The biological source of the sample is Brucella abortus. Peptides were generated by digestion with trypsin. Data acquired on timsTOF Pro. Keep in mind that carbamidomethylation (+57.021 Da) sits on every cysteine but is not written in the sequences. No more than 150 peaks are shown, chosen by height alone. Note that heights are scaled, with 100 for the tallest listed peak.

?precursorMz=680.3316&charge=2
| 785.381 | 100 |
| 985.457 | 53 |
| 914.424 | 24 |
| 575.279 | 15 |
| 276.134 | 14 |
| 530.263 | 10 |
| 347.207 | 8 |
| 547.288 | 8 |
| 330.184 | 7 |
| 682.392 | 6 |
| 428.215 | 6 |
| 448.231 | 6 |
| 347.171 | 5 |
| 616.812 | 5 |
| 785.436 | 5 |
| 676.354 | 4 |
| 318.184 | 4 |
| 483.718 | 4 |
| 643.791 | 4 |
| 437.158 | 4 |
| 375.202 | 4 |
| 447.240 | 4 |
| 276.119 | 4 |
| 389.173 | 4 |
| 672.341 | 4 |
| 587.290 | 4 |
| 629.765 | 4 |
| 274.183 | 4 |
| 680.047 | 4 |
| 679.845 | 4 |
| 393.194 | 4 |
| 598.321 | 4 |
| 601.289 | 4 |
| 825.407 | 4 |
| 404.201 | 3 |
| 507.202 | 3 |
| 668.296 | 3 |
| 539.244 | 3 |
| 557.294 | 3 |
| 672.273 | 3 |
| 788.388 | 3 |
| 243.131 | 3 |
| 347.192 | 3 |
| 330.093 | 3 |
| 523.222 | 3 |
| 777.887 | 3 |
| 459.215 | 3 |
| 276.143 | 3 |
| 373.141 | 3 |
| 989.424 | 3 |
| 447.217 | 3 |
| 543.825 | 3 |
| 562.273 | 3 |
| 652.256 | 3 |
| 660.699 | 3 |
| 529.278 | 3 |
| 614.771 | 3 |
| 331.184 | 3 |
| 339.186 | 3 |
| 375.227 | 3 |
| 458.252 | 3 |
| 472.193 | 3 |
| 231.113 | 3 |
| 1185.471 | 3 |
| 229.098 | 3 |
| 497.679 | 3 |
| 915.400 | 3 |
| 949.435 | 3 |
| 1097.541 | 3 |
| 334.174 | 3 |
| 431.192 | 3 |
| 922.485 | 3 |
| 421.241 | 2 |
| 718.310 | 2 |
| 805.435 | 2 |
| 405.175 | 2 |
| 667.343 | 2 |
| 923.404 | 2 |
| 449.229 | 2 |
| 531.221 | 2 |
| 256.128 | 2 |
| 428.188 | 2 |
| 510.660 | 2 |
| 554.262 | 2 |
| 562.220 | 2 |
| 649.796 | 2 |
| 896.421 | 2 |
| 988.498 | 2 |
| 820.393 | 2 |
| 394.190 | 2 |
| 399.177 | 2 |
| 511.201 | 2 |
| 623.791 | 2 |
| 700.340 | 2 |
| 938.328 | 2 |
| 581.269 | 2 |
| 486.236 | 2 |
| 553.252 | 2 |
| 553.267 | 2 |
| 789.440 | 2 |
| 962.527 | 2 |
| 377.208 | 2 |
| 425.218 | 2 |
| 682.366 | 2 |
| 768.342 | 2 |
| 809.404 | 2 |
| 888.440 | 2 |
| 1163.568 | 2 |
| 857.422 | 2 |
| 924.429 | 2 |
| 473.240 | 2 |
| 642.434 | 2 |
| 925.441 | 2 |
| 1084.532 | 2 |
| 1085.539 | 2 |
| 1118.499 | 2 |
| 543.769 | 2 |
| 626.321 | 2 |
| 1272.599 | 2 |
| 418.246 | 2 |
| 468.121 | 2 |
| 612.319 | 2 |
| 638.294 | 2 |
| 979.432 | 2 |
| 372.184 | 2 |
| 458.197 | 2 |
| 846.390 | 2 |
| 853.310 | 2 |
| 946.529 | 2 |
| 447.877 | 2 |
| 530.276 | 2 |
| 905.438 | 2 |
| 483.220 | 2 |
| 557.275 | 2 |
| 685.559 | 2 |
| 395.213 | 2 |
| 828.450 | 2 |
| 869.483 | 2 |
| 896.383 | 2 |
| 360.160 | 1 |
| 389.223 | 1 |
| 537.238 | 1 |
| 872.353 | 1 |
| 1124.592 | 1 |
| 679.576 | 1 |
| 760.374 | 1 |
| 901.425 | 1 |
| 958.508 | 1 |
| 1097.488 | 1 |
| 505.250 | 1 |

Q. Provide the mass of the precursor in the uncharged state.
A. It comes to 1358.649 Da, via (m/z − 1.00728) × 2.

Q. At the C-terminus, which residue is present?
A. Arginine, symbol R.

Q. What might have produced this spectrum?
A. GAFVAEPSPEEAR, 99%

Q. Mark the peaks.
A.
  785.381 y7
  985.457 b10
  914.424 y8
  575.279 b6
  276.134 b3
  347.207 a4
  547.288 a6
  375.202 b4
  672.341 b7
  393.194 y7++
  601.289 y5
  896.421 y8-H2O
  486.236 y4-H2O
  768.342 y7-NH3
  1084.532 y10
  1085.539 y10 isotope
  557.275 b6-H2O

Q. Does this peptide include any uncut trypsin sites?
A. No, none.

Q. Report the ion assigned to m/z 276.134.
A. Peak m/z 276.134 -> b3: the first 3 residues (GAF), charge 1+.

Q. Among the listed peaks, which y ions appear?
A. y5, y7, y8 and y10.

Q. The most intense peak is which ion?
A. That peak, m/z 785.381, is y7: the last 7 residues (PSPEEAR), charge 1+.